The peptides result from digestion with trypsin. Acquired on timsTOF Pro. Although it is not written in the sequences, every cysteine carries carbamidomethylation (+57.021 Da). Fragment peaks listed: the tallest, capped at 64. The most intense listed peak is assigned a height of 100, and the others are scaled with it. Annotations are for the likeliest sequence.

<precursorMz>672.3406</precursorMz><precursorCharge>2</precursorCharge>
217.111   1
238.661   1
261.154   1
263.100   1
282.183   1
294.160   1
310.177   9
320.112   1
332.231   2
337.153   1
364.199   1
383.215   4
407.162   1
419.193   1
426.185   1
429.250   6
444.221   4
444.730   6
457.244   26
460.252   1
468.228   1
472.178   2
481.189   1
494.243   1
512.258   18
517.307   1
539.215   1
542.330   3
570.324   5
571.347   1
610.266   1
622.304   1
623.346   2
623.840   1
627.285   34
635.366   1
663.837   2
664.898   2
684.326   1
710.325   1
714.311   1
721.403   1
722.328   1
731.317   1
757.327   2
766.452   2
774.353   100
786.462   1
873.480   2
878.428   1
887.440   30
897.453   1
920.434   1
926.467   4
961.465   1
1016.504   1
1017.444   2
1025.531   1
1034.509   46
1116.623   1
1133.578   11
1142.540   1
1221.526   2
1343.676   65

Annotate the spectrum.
[(383.215, "y3"), (512.258, "y4"), (627.285, "y5"), (774.353, "y6"), (887.440, "y7"), (444.221, "y7²⁺"), (1034.509, "y8"), (1133.578, "y9"), (310.177, "b3"), (457.244, "b4"), (570.324, "b5"), (961.465, "b8"), (494.243, "y4-H2O"), (610.266, "y5-NH3"), (757.327, "y6-NH3"), (1016.504, "y8-H2O"), (282.183, "a3"), (429.250, "a4"), (542.330, "a5"), (663.837, "prec-NH3²⁺"), (1343.676, "prec")]

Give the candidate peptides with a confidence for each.
(pyro)-QVVFIFDEAHR
Est. probability: 99%